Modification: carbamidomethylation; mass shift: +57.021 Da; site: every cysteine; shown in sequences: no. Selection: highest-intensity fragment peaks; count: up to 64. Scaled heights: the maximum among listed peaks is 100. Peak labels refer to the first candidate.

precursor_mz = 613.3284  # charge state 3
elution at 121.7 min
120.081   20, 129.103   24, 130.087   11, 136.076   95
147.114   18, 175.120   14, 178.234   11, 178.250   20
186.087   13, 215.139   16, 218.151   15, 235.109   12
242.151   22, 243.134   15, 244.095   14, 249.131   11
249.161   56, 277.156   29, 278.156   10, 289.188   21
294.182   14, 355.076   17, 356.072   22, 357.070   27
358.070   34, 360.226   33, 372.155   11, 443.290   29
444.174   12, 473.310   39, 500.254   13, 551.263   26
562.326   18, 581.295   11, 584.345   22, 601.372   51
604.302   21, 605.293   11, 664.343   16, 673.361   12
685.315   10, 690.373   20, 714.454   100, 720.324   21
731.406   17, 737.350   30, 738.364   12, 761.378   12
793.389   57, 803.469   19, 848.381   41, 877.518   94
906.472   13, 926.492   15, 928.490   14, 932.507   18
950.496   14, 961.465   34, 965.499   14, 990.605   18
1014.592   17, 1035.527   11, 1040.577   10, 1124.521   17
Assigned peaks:
mz,ion
147.114,y(1)
218.151,y(2)
289.188,y(3)
360.226,y(4)
473.310,y(5)
601.372,y(6)
714.454,y(7)
877.518,y(8)
990.605,y(9)
277.156,b(2)
605.293,b(5)
720.324,b(6)
848.381,b(7)
961.465,b(8)
1124.521,b(9)
129.103,y(1)-H2O
130.087,y(1)-NH3
584.345,y(6)-NH3
249.161,a(2)
235.109,YA internal
242.151,QL internal
244.095,QD internal
372.155,QDQ internal
444.174,AEQD internal
136.076,immonium Y
Proposed peptides:
* LYAEQDQLYLQLAAAK | near certain, 99%
Modifications: none
Monoisotopic mass: 1836.9622 Da
Precursor mass error: +0.7 ppm
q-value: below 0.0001
Protein: Intermediate filament protein ifb-2 (ifb-2, Q19286)
Location: 170-185
Observed mass: 1836.963 Da
Stretches of unproven order: L1-Y2, A3-Q5

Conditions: Sample species: Caenorhabditis elegans. Sample conditions: material: whole body; genotype: wild type; treatment: Escherichia coli OP50 (control); time: 12 h post L4 (young adult); medium: peptone-free medium plates. Protease for the digest: trypsin. MS instrument: Orbitrap Fusion Lumos | fragmentation: HCD.